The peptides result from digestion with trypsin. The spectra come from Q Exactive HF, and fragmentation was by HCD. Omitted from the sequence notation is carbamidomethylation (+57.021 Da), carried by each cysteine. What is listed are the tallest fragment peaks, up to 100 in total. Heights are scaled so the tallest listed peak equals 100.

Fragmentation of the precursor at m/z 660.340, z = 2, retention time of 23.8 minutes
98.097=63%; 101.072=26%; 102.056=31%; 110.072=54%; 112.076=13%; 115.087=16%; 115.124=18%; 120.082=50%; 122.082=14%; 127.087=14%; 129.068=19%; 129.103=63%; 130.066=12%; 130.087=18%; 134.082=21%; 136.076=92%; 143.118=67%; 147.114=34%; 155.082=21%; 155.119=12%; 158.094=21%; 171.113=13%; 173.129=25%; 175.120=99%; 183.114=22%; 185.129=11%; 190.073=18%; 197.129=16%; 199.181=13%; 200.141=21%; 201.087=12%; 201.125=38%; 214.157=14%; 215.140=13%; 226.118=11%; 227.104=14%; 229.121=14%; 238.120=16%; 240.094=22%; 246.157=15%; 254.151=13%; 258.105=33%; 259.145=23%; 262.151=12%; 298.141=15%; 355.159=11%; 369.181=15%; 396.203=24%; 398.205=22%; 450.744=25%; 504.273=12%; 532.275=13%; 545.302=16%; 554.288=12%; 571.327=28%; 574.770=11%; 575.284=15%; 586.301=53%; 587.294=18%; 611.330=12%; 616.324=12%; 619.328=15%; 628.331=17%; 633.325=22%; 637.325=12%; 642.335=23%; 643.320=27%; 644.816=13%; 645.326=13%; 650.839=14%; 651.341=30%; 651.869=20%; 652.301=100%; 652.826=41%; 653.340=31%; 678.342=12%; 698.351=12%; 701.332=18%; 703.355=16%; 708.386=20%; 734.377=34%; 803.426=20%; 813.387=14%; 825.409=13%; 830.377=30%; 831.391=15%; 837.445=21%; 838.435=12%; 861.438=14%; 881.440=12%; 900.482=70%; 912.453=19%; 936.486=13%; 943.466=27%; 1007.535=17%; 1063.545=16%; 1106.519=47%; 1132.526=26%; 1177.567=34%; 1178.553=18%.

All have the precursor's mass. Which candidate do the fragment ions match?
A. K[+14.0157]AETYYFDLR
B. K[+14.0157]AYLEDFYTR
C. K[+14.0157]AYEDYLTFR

Result: B, K[+14.0157]AYLEDFYTR. In terms of matched b and y ions, the counts are 4 for A, 10 for B and 5 for C.

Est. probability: 90%
Marked peaks: 175.120 (y1), 586.301 (y4), 701.332 (y5), 830.377 (y6), 943.466 (y7), 1106.519 (y8), 1177.567 (y9), 214.157 (b2), 734.377 (b6), 881.440 (b7), 158.094 (y1-NH3), 259.145 (y2-NH3), 197.129 (b2-NH3), 115.124 (a1), 651.341 (precursor-H2O 2+), 102.056 (imm(E)), 120.082 (imm(F)), 136.076 (imm(Y))